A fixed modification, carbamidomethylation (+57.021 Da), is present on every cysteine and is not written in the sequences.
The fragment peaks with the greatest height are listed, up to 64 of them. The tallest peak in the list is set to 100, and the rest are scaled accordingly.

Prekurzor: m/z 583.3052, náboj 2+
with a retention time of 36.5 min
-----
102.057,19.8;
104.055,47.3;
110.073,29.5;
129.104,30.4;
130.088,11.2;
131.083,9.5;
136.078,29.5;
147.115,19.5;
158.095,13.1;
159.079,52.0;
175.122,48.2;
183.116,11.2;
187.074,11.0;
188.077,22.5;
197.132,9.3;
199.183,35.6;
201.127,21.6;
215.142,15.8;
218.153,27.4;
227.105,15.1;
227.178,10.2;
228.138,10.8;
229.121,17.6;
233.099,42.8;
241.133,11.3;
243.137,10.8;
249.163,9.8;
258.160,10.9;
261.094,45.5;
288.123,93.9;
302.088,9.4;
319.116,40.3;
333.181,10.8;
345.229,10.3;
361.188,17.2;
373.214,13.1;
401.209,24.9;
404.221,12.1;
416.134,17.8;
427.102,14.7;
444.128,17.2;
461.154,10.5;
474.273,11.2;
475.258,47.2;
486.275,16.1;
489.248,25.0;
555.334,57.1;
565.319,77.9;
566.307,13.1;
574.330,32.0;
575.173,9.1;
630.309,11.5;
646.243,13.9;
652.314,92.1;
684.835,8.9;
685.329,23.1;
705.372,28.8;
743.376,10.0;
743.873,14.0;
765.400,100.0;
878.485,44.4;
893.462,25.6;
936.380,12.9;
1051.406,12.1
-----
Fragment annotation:
102.057 imm E
131.083 a2
136.078 imm Y
158.095 y1-NH3
159.079 b2
175.122 y1
288.123 b3
361.188 y3
373.214 a4
401.209 b4
489.248 y4
652.314 y5
765.400 y6
878.485 y7
Top hit: TGEILYQGER
Certainty: very high
Close rivals: n/a
Mods: none; Chemical formula: C50H80N14O18; Mass error: +15.7 ppm; Bond coverage: 7 of 9; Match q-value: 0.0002; Neutral mass: 1164.596 Da; Order not shown by the fragments: T1-G2, G8-E9

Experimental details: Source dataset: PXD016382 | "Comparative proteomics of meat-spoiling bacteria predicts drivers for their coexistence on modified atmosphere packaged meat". enzyme=trypsin. Spectra from Q Exactive HF-X, fragmentation method HCD.